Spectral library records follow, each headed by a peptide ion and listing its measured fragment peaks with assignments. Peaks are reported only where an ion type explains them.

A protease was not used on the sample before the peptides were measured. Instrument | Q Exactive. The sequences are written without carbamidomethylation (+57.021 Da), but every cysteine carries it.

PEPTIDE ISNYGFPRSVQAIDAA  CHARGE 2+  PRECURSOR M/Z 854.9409
173.129 14 a2
201.124 28 b2
297.156 14 b3-H2O
300.156 33 internal AID
313.186 12 internal QAI
315.167 41 b3
422.167 10 internal SNYG
639.357 30 internal PRSVQA
665.295 12 b6-NH3
935.465 10 b8
1027.551 100 y10
1093.578 26 a10
1121.570 28 b10
1174.620 33 y11
1221.638 11 a11
1231.642 83 y12
1249.635 41 b11
1292.670 46 a12
1303.658 13 b12-NH3
1320.674 83 b12
1394.706 29 y13
1405.760 39 a13
1433.758 29 b13
1548.787 12 b14
Confidence in the match: 99%

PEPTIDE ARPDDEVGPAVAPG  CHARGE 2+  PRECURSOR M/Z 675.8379
141.103 3 internal PA-CO
155.082 2 y2-H2O
169.098 5 internal PA
171.113 2 internal AV
173.092 100 y2
211.119 3 b2-NH3
226.119 3 y3-H2O
244.130 21 y3
420.696 5 b8^2
440.225 3 b4
469.222 11 b9^2
504.741 11 b10^2
555.253 9 b5
684.293 11 b6
765.354 9 b7-H2O
783.365 13 b7
840.387 21 b8
980.478 10 a10
1008.476 56 b10
1079.550 31 a11
1107.544 34 b11
1150.586 46 a12
1178.582 64 b12
Confidence in the match: 99%

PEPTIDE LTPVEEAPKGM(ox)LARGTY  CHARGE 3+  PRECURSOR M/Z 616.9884
141.102 4 internal AP-CO
169.097 4 internal AP
187.144 51 a2
197.129 47 b2-H2O
199.108 5 internal TP
201.124 5 internal VE-CO
215.139 34 b2
226.155 44 internal PK
229.118 12 internal VE
241.082 4 internal EE-H2O
259.093 6 internal EE
326.171 28 internal PVE
330.129 18 internal EEA
358.160 5 internal VEE
455.214 21 internal PVEE
474.766 13 y9-CH4SO^2
496.252 7 y4
506.767 11 y9^2
523.294 32 y10-CH4SO^2
526.251 16 internal PVEEA
545.613 66 y15^3
555.292 67 y10^2
558.811 14 y11-CH4SO^2
567.290 20 y5
590.813 40 y11^2
623.335 6 y12-CH4SO^2
646.328 17 y12-H2O^2
655.333 28 y12^2
687.856 49 y13-CH4SO^2
710.849 22 y13-H2O^2
719.855 100 y13^2
737.391 33 y14-CH4SO^2
763.414 4 y7-CH4SO
769.389 70 y14^2
785.914 56 y15-CH4SO^2
817.917 46 y15^2
820.432 35 y8-CH4SO
884.429 38 y8
948.526 13 y9-CH4SO
1012.520 5 y9
1045.580 57 y10-CH4SO
1109.577 44 y10
1116.624 11 y11-CH4SO
1180.618 5 y11
1374.704 5 y13-CH4SO
Confidence in the match: 99%

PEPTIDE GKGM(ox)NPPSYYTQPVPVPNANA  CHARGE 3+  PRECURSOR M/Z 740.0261
169.134 65 internal PV-CO
184.108 18 internal NP-CO
186.087 20 y2-H2O
186.124 6 b2
197.129 35 internal PV
204.098 30 y2
212.103 87 internal NP
230.113 26 internal TQ
258.108 6 y3-NH3
265.118 7 internal YT
283.140 58 internal PNA
294.181 18 internal PVP
348.155 7 internal PSY
393.249 23 internal PVPV
397.184 26 internal PNAN
408.226 14 internal PVPN
469.204 46 y5-NH3
479.263 21 internal PVPNA
486.231 100 y5
487.201 9 b5-NH3
504.223 23 b5
601.276 7 b6
606.773 6 b11^2
661.793 6 b12-H2O^2
665.326 19 y7-NH3
670.801 8 b12^2
682.354 26 y7
710.326 6 b13-H2O^2
785.360 14 b8
878.472 23 y9
884.423 7 b9-CH4SO
948.427 43 b9
1047.487 15 b10-CH4SO
1111.484 19 b10
1212.534 14 b11
1276.598 16 b12-CH4SO
1322.596 7 b12-H2O
1340.594 28 b12
1519.693 6 b14-NH3
1536.715 14 b14
Confidence in the match: 99%